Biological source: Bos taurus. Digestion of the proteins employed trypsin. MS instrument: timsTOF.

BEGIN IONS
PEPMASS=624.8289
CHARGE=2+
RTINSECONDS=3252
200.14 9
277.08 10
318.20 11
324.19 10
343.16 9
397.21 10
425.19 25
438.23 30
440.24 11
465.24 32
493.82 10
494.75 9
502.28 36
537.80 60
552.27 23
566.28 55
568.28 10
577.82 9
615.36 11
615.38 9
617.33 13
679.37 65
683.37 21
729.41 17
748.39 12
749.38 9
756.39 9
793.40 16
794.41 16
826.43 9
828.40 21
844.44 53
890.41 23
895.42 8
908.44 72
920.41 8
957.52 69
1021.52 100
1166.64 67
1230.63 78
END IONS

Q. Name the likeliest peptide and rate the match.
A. NLDNLIQQYK [confident]

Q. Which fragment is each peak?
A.
| m/z | ion |
|---|---|
| 438.23 | y3 |
| 566.28 | y4 |
| 679.37 | y5 |
| 1021.52 | y8 |
| 343.16 | b3 |
| 683.37 | b6 |
| 552.27 | b5-H2O |
| 793.40 | b7-H2O |
| 200.14 | a2 |
| 794.41 | b7-H2O 13C |

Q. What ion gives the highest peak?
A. The ion at m/z 1021.52 is y8, corresponding to the last 8 residues (DNLIQQYK), charge 1+.

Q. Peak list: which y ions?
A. y3, y4, y5 and y8.

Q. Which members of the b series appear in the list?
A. b3 and b6.

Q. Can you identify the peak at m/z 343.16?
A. Ion: b3. m/z: 343.16. Corresponds to the first 3 residues (NLD), charge 1+.